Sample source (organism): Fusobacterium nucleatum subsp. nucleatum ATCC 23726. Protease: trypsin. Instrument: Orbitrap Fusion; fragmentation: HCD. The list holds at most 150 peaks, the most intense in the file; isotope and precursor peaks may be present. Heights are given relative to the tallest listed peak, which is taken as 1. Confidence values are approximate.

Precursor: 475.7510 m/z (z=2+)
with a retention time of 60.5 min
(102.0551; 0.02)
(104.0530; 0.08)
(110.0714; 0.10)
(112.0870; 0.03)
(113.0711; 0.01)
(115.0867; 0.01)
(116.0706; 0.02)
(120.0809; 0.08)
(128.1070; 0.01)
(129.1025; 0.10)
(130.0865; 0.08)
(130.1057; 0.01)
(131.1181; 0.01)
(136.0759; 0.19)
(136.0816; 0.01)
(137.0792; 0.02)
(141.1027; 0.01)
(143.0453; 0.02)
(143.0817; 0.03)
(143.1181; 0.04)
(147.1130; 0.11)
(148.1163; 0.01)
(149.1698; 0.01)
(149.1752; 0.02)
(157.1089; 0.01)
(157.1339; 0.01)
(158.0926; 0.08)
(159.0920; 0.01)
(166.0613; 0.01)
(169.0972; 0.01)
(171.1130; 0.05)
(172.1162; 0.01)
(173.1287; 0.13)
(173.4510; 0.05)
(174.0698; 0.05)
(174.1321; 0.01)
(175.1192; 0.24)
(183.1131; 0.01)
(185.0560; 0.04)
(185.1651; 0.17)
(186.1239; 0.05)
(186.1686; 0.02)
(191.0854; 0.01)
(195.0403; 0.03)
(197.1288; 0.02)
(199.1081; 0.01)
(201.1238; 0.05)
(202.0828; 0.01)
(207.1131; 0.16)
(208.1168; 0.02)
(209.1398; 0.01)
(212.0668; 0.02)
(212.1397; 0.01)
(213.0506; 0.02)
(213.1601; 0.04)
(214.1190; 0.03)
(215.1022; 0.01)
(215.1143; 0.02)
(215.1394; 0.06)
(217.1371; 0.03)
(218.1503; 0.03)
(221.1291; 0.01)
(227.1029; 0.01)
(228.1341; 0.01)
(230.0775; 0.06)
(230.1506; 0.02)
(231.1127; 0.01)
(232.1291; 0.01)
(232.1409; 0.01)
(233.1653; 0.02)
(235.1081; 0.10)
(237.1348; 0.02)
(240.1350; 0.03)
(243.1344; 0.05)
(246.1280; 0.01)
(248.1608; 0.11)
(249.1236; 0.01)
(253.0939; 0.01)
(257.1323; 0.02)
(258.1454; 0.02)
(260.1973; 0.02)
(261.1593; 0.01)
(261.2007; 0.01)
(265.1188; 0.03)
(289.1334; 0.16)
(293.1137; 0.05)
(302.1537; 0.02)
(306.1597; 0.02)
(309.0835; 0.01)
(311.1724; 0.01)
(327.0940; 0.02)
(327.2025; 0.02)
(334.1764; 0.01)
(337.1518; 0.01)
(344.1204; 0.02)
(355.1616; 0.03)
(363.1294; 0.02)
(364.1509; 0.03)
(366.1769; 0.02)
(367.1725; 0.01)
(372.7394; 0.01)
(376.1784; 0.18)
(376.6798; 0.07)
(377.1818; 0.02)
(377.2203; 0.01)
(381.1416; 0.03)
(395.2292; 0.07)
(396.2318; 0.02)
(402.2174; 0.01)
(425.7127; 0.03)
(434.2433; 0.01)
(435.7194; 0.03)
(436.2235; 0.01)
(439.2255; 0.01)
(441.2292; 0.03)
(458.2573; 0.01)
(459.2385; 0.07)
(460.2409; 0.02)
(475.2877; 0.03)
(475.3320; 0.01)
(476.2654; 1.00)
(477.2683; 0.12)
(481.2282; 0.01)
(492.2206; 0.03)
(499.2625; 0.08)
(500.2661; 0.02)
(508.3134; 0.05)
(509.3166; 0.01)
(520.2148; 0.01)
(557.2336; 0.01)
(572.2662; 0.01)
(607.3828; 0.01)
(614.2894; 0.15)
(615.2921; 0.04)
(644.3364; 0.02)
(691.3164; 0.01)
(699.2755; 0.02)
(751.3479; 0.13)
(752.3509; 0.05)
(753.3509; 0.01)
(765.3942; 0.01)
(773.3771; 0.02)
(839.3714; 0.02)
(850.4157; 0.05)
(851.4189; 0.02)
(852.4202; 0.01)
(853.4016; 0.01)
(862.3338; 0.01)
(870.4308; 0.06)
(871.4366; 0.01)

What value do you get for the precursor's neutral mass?
949.487 Da [(m/z − 1.00728) × 2].

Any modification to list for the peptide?
Nope.

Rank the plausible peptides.
#1 DNNVLFTK: confident

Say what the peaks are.
120.08 is immonium F, 129.10 is y1-H2O, 130.09 is y1-NH3, 130.11 is y1-H2O 13C, 147.11 is y1, 148.12 is y1 13C, 202.08 is a2, 212.07 is b2-H2O, 213.05 is b2-NH3, 230.08 is b2, 230.15 is y2-H2O, 248.16 is y2, 327.09 is b3-NH3, 344.12 is b3, 377.22 is y3-H2O, 395.23 is y3, 396.23 is y3 13C, 508.31 is y4, 509.32 is y4 13C, 607.38 is y5